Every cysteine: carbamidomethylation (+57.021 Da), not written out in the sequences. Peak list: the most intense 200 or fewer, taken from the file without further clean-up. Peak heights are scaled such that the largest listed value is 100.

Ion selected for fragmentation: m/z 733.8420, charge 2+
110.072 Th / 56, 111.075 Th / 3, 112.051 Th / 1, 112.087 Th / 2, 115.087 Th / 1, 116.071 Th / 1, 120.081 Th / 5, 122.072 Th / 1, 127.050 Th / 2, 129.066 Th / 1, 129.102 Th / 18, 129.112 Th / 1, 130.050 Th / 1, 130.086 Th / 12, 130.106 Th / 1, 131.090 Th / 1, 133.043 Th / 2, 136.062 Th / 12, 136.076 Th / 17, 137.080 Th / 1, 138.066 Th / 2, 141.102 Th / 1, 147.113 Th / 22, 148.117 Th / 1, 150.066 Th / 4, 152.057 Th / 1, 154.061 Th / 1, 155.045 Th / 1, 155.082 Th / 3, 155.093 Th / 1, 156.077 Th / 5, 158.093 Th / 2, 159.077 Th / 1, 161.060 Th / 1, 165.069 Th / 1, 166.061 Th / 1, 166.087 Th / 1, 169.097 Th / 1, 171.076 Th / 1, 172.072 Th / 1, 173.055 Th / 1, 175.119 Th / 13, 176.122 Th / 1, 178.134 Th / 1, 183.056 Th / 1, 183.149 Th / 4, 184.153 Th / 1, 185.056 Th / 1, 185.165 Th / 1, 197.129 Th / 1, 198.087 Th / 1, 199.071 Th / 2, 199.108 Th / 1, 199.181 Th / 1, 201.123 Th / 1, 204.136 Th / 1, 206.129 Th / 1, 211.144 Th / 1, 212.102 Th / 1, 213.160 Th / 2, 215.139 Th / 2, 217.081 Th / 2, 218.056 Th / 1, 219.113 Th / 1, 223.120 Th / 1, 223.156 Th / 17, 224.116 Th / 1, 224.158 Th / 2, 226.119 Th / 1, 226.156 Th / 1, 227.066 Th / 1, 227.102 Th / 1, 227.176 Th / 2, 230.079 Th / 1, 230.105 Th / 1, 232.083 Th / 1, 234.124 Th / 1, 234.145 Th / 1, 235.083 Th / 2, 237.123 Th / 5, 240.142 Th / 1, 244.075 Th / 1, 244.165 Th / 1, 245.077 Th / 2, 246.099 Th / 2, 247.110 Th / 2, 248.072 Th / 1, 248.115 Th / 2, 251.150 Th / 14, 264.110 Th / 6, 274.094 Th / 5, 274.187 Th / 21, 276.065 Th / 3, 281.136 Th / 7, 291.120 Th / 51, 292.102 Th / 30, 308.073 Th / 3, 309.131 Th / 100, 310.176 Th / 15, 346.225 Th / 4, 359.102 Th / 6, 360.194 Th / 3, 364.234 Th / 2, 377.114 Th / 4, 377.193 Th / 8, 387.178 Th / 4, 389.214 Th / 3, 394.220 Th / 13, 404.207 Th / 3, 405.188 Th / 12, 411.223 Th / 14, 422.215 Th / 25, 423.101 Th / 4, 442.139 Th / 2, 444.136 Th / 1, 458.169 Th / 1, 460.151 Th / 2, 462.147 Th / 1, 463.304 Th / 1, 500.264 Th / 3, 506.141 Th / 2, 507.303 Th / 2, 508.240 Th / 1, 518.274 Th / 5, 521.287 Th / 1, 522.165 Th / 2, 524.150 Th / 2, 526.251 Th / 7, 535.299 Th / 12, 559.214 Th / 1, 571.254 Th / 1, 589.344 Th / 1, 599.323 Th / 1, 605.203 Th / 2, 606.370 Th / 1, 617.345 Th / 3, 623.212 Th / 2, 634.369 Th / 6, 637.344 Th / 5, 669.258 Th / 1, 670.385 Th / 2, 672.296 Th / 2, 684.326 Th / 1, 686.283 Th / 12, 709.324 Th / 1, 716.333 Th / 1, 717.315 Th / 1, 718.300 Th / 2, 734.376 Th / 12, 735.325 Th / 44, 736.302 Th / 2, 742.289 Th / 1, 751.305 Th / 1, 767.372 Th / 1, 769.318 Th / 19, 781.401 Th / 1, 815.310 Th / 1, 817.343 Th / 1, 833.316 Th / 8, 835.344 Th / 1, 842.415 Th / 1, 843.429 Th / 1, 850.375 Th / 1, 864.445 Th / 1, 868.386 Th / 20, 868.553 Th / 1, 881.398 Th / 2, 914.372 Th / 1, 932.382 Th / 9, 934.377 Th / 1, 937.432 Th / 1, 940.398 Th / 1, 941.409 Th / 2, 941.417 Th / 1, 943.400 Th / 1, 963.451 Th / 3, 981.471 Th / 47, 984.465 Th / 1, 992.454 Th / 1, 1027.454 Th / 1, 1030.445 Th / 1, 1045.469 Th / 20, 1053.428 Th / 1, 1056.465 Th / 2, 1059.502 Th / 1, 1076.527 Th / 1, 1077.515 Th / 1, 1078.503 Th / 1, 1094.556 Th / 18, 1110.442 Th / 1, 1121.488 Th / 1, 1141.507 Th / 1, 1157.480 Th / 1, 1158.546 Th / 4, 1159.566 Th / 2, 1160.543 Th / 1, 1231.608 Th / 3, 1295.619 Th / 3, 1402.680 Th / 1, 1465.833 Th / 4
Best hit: GNHILVM(+15.99)CDTYK, 99%
Modified residues: oxidation on M7 | Calculated monoisotopic mass: 1465.6694 Da | Precursor error: +0.1 ppm | Share of listed intensity explained: 71% | Bond coverage: 10 of 11 | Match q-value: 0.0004 | Neutral mass: 1465.669 Da
Peak annotations: b3 at 309.131, Imm-H at 110.072, b3-H2O at 291.120, y8-CH4SO at 981.471, b3-NH3 at 292.102, b4 at 422.215, y1 at 147.113, y7-CH4SO at 868.386, y8 at 1045.469, y6-CH4SO at 769.318, y9-CH4SO at 1094.556, y1-H2O at 129.102, int. HI-CO at 223.156, Imm-Y at 136.076, y2 at 310.176, int. HI at 251.150, y3 at 411.223, a4 at 394.220, b5 at 535.299, y5 at 686.283, y1-NH3 at 130.086, b4-NH3 at 405.188, y7 at 932.382, y6 at 833.316, a3 at 281.136, y4 at 526.251, b6 at 634.369, int. CDT-H2O at 359.102, b5-NH3 at 518.274, int. M(+15.99)CD at 423.101, int. CDT at 377.114, y9 at 1158.546, Imm-H M+1 at 111.075, int. CD at 276.065, b4-H2O at 404.207, int. M(+15.99)C at 308.073, y10 at 1295.619, int. LVM(+15.99) at 360.194, y10-CH4SO at 1231.608, b6-NH3 at 617.345, int. IL at 227.176, Imm-C(cam) at 133.043, int. M(+15.99)CDT at 524.150, int. DT at 217.081, int. VM(+15.99) at 247.110, int. HIL at 364.234, a5 at 507.303, int. HI-CO M+1 at 224.158, int. LV at 213.160, b9 at 1056.465, int. DT-H2O at 199.071, int. HILV at 463.304, b2-NH3 at 155.045, b7 at 781.401, Imm-Y M+1 at 137.080, b2 at 172.072, y5-NH3 at 669.258, a6 at 606.370, y4-H2O at 508.240, y8-H2O at 1027.454, int. IL-CO at 199.181, y1 M+1 at 148.117, y7-H2O at 914.372, y1-NH3 M+1 at 131.090, b2-H2O at 154.061, y6-H2O at 815.310, int. LV-CO at 185.165, int. CD-CO at 248.072

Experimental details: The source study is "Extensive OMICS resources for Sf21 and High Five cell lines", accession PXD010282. Organisms in this study: Spodoptera frugiperda and Trichoplusia ni. Experimental condition: strain: Sf21; material: cells; extract: tryptic peptides, high pH reversed-phase prefractionated; method: MaxQuant Andromeda peak list, HCD FTMS. Digestion: trypsin. Note that fragments of known charge are reported as if singly charged.